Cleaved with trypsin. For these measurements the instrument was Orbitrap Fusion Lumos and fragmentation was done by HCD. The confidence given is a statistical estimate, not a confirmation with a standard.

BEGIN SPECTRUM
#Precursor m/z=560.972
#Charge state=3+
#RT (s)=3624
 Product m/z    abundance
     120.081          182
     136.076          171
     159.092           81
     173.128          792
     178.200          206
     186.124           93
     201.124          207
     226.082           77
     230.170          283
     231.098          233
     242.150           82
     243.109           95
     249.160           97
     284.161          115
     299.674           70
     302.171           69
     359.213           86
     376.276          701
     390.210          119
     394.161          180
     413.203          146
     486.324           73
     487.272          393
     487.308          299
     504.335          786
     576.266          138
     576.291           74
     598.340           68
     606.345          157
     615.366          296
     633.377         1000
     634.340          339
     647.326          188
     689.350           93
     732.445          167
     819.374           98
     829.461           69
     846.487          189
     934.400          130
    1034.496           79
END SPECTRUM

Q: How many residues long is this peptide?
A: Number of residues: 12.

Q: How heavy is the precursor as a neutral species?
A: Neutral mass = 3 × (m/z − 1.00728) = 1679.894 Da.

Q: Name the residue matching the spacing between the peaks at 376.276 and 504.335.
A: The step is 128.059; glutamine (Q) has residue mass 128.059 and matches it.

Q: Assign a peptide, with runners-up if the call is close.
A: SLTEYLQNVEQK[+229.1629]
Reliability: 99%
Runners-up: n/a

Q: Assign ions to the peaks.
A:
imm. Y	136.076
a2+	173.128
b2+	201.124
tag ion	230.170
internal TE	231.098
internal LQ	242.150
internal QN	243.109
b3-H2O+	284.161
b3+	302.171
y1+	376.276
internal TEY	394.161
b4-H2O+	413.203
y2-H2O+	486.324
y2-NH3+	487.308
y2+	504.335
b5-H2O+	576.266
y3-H2O+	615.366
y3+	633.377
b6-H2O+	689.350
y4+	732.445
y5-NH3+	829.461
y5+	846.487

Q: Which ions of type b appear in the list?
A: b2 and b3.

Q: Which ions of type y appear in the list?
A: y1, y2, y3, y4 and y5.

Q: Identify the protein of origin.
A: Kinesin-1 heavy chain (Kif5b, Q61768), residues 645 to 656.